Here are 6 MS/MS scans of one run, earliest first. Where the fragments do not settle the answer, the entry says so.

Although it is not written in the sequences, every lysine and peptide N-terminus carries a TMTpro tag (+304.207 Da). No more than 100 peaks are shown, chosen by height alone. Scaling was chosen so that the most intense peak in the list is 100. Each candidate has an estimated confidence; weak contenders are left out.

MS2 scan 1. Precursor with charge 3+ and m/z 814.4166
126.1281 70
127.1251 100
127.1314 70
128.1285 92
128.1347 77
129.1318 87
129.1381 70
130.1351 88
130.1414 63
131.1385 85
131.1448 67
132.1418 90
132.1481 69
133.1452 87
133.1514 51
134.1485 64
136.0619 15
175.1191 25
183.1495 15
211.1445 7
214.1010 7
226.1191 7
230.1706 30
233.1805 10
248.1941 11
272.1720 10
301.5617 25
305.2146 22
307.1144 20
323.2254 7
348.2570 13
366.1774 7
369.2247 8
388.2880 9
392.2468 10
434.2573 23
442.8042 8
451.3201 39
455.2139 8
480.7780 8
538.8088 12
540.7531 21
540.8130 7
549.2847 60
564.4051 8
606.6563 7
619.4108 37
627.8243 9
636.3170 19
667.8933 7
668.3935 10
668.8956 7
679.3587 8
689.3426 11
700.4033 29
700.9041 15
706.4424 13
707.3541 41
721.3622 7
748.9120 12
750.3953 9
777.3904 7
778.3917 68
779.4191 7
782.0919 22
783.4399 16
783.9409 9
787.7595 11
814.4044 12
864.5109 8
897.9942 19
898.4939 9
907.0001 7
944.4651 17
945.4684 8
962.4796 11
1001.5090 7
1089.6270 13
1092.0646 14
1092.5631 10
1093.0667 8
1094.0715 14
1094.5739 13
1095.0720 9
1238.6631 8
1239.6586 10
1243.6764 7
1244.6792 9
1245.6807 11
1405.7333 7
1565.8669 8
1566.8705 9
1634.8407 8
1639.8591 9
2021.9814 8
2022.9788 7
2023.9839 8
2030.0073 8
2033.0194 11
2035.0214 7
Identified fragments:
451.32 → y1
619.41 → y3
706.44 → y4
864.51 → y6
1089.63 → y8
700.40 → y11²⁺
434.26 → b1
549.28 → b2
1565.87 → y13-H2O
1566.87 → y13-NH3
783.44 → y13-H2O²⁺
897.99 → y16-H3PO4²⁺
689.34 → b4-H3PO4
944.47 → b7-H3PO4
627.82 → b10-H3PO4²⁺
305.21 → tag ion
126.13 → reporter
127.13 → reporter
127.13 → reporter
128.13 → reporter
128.13 → reporter
129.13 → reporter
129.14 → reporter
130.14 → reporter
130.14 → reporter
131.14 → reporter
131.14 → reporter
132.14 → reporter
132.15 → reporter
133.15 → reporter
133.15 → reporter
134.15 → reporter
700.90 → y11²⁺+i
783.94 → y13-H2O²⁺+i
898.49 → y16-H3PO4²⁺+i
945.47 → b7-H3PO4+i
Suggested sequence: EN[+0.9840]S[+79.9663]AAPSPGRPQSASPAK
ID confidence: 75%
Could also be: something unlisted 25%

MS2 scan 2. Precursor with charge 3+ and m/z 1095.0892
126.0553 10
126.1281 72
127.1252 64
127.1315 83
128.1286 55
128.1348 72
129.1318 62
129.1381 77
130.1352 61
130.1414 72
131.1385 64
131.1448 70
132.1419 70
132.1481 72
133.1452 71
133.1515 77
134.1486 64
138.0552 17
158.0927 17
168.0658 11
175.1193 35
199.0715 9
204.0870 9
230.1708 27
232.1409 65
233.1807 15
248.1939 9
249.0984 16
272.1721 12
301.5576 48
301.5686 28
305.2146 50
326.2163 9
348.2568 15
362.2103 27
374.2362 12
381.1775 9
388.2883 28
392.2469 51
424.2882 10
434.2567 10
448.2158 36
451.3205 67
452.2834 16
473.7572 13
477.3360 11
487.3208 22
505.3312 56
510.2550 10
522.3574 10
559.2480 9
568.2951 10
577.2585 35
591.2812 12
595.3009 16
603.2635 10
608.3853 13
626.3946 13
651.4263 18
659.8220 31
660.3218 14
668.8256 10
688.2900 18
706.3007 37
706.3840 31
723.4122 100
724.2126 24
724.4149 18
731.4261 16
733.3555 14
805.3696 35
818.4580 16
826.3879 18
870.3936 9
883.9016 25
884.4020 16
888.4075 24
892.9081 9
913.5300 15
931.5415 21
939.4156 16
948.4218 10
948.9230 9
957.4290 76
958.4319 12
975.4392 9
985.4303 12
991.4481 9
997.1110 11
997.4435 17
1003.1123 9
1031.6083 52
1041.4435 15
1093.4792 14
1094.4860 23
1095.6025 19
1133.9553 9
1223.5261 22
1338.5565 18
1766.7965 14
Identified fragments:
175.12 → y1
232.14 → y2
448.22 → y4
577.26 → y5
706.30 → y6
805.37 → y7
452.28 → b1
608.39 → b2
723.41 → b3
362.21 → b3²⁺
158.09 → y1-NH3
559.25 → y5-H2O
688.29 → y6-H2O
888.41 → y8-H3PO4
706.38 → b3-NH3
473.76 → b6-H3PO4²⁺
595.30 → b8-H3PO4²⁺
659.82 → b9-H3PO4²⁺
733.36 → b10-H3PO4²⁺
826.39 → b12-H3PO4²⁺
1766.80 → b13-H3PO4
883.90 → b13-H3PO4²⁺
948.42 → b14-H3PO4²⁺
424.29 → a1
305.21 → tag ion
126.13 → reporter
127.13 → reporter
127.13 → reporter
128.13 → reporter
128.13 → reporter
129.13 → reporter
129.14 → reporter
130.14 → reporter
130.14 → reporter
131.14 → reporter
131.14 → reporter
132.14 → reporter
132.15 → reporter
133.15 → reporter
133.15 → reporter
134.15 → reporter
660.32 → b9-H3PO4²⁺+i
724.41 → b3+i
884.40 → b13-H3PO4²⁺+i
948.92 → b14-H3PO4²⁺+i
Suggested sequence: FRDPGS[+79.9663]ENEFADDEHS[+79.9663]T[+79.9663]VEESEGR
ID confidence: 98%
Could also be: none in contention

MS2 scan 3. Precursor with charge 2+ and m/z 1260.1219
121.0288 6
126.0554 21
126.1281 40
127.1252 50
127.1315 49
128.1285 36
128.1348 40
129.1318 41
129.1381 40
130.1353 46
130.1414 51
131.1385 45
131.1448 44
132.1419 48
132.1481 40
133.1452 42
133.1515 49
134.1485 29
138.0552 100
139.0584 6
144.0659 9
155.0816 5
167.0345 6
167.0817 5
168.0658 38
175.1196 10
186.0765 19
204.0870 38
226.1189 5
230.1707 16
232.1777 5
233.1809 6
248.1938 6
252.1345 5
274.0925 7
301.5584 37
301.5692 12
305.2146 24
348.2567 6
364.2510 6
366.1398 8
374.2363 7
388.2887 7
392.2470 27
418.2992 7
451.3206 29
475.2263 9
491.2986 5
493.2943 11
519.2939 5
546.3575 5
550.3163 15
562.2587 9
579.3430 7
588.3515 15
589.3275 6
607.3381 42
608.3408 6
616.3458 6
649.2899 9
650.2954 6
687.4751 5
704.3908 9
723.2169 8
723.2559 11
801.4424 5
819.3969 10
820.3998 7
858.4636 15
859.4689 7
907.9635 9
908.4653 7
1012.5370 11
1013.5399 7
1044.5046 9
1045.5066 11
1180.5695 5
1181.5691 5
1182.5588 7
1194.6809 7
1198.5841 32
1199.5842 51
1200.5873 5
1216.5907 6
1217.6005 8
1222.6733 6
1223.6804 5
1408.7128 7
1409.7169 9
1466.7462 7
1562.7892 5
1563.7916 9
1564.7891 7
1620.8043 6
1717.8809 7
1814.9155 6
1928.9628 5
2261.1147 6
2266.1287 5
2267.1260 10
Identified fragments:
175.12 → y1
392.25 → b1
493.29 → b2
550.32 → b3
607.34 → b4
704.39 → b5
801.44 → b6
858.46 → b7
1012.54 → b9
1222.67 → b11
475.23 → y5-H3PO4
562.26 → y6-H3PO4
649.29 → y7-H3PO4
819.40 → y9-H3PO4
1044.50 → y11-H3PO4
1198.58 → y13-H3PO4
1408.71 → y15-H3PO4
1562.79 → y17-H3PO4
589.33 → b4-H2O
364.25 → a1
579.34 → a4
1194.68 → a11
252.13 → internal GPP
519.29 → internal PGPGPL
305.21 → tag ion
126.13 → reporter
127.13 → reporter
127.13 → reporter
128.13 → reporter
128.13 → reporter
129.13 → reporter
129.14 → reporter
130.14 → reporter
130.14 → reporter
131.14 → reporter
131.14 → reporter
132.14 → reporter
132.15 → reporter
133.15 → reporter
133.15 → reporter
134.15 → reporter
608.34 → b4+i
650.30 → y7-H3PO4+i
820.40 → y9-H3PO4+i
859.47 → b7+i
1013.54 → b9+i
1045.51 → y11-H3PO4+i
1199.58 → y13-H3PO4+i
1200.59 → y13-H3PO4+2i
1223.68 → b11+i
1409.72 → y15-H3PO4+i
1563.79 → y17-H3PO4+i
1564.79 → y17-H3PO4+2i
Suggested sequence: STGGPPGPGPLPGPQGLSSSSGS[+79.9663]R as its M+1 isotope
ID confidence: 50%
Could also be: STGGPPGPGPLPGPQGLSSSS[+79.9663]GSR as its M+1 isotope 45%; STGGPPGPGPLPGPQGLSSS[+79.9663]SGSR as its M+1 isotope 5%

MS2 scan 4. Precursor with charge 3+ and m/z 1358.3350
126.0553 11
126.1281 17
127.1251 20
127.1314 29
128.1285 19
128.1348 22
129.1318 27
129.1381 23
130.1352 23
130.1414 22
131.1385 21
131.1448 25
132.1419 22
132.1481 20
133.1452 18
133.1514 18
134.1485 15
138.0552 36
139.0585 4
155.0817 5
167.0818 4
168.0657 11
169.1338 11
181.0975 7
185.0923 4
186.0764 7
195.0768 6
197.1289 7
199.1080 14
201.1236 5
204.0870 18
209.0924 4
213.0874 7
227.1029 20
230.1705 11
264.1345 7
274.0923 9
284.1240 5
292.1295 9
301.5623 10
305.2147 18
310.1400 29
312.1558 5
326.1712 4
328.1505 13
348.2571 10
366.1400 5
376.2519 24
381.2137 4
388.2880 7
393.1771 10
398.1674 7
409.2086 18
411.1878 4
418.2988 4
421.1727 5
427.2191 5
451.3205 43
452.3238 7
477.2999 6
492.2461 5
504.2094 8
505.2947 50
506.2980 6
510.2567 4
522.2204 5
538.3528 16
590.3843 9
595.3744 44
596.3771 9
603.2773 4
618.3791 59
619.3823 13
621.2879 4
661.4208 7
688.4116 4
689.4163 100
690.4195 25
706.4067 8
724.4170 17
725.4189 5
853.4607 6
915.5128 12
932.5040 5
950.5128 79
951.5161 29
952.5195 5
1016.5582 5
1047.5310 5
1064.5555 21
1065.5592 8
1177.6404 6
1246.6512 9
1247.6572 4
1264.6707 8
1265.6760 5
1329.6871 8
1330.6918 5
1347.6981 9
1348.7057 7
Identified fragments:
451.32 → y1
538.35 → y2
595.37 → y3
724.42 → y4
853.46 → y5
950.51 → y6
1064.56 → y7
1177.64 → y8
1264.67 → y9
376.25 → b1
505.29 → b2
618.38 → b3
689.42 → b4
915.51 → b6
1016.56 → b7
1246.65 → b9
1347.70 → b10
706.41 → y4-H2O
932.50 → y6-H2O
1047.53 → y7-NH3
1329.69 → b10-H2O
348.26 → a1
477.30 → a2
590.38 → a3
661.42 → a4
169.13 → internal PV-CO
181.10 → internal TP-H2O
197.13 → internal PV
199.11 → internal TP
201.12 → internal TV
209.09 → internal PE-H2O
227.10 → internal PE
310.14 → internal PET-H2O
326.17 → internal PVE
328.15 → internal PET
427.22 → internal ETPV
305.21 → tag ion
126.13 → reporter
127.13 → reporter
127.13 → reporter
128.13 → reporter
128.13 → reporter
129.13 → reporter
129.14 → reporter
130.14 → reporter
130.14 → reporter
131.14 → reporter
131.14 → reporter
132.14 → reporter
132.15 → reporter
133.15 → reporter
133.15 → reporter
134.15 → reporter
452.32 → y1+i
506.30 → b2+i
596.38 → y3+i
619.38 → b3+i
690.42 → b4+i
725.42 → y4+i
951.52 → y6+i
952.52 → y6+2i
1065.56 → y7+i
1247.66 → b9+i
1265.68 → y9+i
1330.69 → b10-H2O+i
1348.71 → b10+i
Suggested sequence: AELAPETTETPVET[+79.9663]PETVQ[+0.9840]ATDLSLNPEEGSK
ID confidence: 45%
Could also be: AELAPETTETPVET[+79.9663]PETVQATDLSLNPEEGSK as its M+1 isotope 25%; AELAPETTETPVETPETVQAT[+79.9663]DLSLNPEEGSK as its M+1 isotope 10%; AELAPETTETPVETPET[+79.9663]VQATDLSLNPEEGSK as its M+1 isotope 5%; something unlisted 15%

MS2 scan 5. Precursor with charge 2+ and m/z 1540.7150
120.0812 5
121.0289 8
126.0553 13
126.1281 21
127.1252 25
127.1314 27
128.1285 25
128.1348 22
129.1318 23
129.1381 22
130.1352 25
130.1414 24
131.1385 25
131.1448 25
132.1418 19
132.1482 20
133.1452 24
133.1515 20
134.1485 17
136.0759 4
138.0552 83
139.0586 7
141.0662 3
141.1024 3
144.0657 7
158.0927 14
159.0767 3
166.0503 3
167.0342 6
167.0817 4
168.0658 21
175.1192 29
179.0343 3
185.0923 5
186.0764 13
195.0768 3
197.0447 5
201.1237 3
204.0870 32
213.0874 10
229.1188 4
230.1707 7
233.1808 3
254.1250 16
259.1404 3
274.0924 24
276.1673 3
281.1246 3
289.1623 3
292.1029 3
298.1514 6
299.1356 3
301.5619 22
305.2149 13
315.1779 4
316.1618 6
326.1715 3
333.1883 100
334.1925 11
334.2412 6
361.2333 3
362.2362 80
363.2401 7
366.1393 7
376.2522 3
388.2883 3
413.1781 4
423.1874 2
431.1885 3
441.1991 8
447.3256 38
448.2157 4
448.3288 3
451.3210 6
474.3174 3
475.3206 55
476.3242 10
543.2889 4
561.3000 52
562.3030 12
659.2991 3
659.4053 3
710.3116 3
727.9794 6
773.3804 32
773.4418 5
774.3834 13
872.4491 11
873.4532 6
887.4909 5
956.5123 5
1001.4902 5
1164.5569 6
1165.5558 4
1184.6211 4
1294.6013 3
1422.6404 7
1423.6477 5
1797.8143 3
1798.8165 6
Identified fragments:
175.12 → y1
276.17 → y2
333.19 → y3
448.22 → y4
561.30 → y5
773.38 → y7
872.45 → y8
1001.49 → y9
1164.56 → y10
1422.64 → y12
1797.81 → y15
362.24 → b1
475.32 → b2
659.41 → b4
773.44 → b5
887.49 → b6
158.09 → y1-NH3
259.14 → y2-NH3
315.18 → y3-H2O
316.16 → y3-NH3
431.19 → y4-NH3
543.29 → y5-H2O
659.30 → y6-NH3
956.51 → b7-H3PO4
1184.62 → b9-H3PO4
334.24 → a1
447.33 → a2
141.07 → internal GT-H2O
159.08 → internal GT
167.08 → internal PS-H2O
185.09 → internal PS
201.12 → internal LD-CO
213.09 → internal PD
229.12 → internal LD
281.12 → internal PSN-H2O
299.14 → internal PSN
326.17 → internal EVP
413.18 → internal PSNN
441.20 → internal EVPD
120.08 → imm(F)
136.08 → imm(Y)
305.21 → tag ion
126.13 → reporter
127.13 → reporter
127.13 → reporter
128.13 → reporter
128.13 → reporter
129.13 → reporter
129.14 → reporter
130.14 → reporter
130.14 → reporter
131.14 → reporter
131.14 → reporter
132.14 → reporter
132.15 → reporter
133.15 → reporter
133.15 → reporter
134.15 → reporter
334.19 → y3+i
363.24 → b1+i
448.33 → a2+i
476.32 → b2+i
562.30 → y5+i
774.38 → y7+i
873.45 → y8+i
1165.56 → y10+i
1423.65 → y12+i
1798.82 → y15+i
Suggested sequence: GLPSNNS[+79.9663]LDFLDEEYEVPDLDGTR as its M+1 isotope
ID confidence: 99%
Could also be: none in contention

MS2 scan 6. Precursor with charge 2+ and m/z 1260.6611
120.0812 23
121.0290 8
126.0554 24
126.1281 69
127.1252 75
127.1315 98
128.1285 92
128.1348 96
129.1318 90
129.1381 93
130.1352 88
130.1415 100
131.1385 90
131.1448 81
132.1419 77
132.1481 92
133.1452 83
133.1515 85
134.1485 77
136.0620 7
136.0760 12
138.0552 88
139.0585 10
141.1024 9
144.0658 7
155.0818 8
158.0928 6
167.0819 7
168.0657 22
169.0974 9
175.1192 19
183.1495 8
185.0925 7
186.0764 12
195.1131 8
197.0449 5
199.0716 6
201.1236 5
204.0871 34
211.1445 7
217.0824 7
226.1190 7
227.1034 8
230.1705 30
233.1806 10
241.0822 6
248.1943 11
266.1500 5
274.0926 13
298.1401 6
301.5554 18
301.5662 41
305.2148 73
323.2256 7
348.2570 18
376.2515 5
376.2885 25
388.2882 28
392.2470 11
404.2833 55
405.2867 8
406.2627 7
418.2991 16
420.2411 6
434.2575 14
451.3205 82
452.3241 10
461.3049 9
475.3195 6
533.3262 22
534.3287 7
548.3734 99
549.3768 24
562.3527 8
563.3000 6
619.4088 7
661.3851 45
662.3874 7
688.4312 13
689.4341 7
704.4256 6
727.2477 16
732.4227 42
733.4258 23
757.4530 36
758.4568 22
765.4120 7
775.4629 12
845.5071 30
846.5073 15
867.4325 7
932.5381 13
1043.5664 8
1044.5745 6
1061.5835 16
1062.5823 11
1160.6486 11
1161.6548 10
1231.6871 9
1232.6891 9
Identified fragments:
451.32 → y1
548.37 → y2
619.41 → y3
404.28 → b1
533.33 → b2
661.39 → b3
732.42 → b4
845.51 → b5
932.54 → b6
1061.58 → b7
1160.65 → b8
1231.69 → b9
688.43 → y4-H3PO4
775.46 → y5-H3PO4
1043.57 → b7-H2O
376.29 → a1
704.43 → a4
305.21 → tag ion
126.13 → reporter
127.13 → reporter
127.13 → reporter
128.13 → reporter
128.13 → reporter
129.13 → reporter
129.14 → reporter
130.14 → reporter
130.14 → reporter
131.14 → reporter
131.14 → reporter
132.14 → reporter
132.15 → reporter
133.15 → reporter
133.15 → reporter
134.15 → reporter
405.29 → b1+i
452.32 → y1+i
534.33 → b2+i
549.38 → y2+i
662.39 → b3+i
689.43 → y4-H3PO4+i
733.43 → b4+i
846.51 → b5+i
1044.57 → b7-H2O+i
1062.58 → b7+i
1161.65 → b8+i
1232.69 → b9+i
Suggested sequence: VEQALSEVASSLQSS[+79.9663]APK as its M+1 isotope
ID confidence: 75%
Could also be: VEQALSEVASSLQS[+79.9663]SAPK as its M+1 isotope 10%; something unlisted 15%

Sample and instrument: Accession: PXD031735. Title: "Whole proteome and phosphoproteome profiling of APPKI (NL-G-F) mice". The sample derives from Mus musculus. The sample: material: brain. Proteins were digested with trypsin. MS/MS on Q Exactive HF, fragmentation by HCD.